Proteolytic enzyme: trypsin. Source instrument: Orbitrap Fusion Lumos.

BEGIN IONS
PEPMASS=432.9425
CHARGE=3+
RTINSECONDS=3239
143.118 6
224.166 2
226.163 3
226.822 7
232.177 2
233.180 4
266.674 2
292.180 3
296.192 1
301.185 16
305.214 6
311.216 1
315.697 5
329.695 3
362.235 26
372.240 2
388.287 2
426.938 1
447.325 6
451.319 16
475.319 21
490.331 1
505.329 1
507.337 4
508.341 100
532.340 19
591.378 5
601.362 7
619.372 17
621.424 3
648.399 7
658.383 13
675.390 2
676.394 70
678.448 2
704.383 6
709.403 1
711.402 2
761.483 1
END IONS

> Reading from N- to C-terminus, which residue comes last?
Lysine (K).

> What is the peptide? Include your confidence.
- (+304.21)-GIGSGLGK(+304.21): 99%

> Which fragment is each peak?
451.319 is y1, 226.163 is y1 2+, 508.341 is y2, 621.424 is y3, 311.216 is y3 2+, 678.448 is y4, 362.235 is b1, 475.319 is b2, 532.340 is b3, 619.372 is b4, 676.394 is b5, 490.331 is y2-H2O, 601.362 is b4-H2O, 658.383 is b5-H2O, 447.325 is a2, 591.378 is a4, 648.399 is a5, 426.938 is precursor-H2O 3+, 305.214 is cleaved tag

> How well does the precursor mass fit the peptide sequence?
Calculated m/z: 432.9426; error: -0.1 ppm.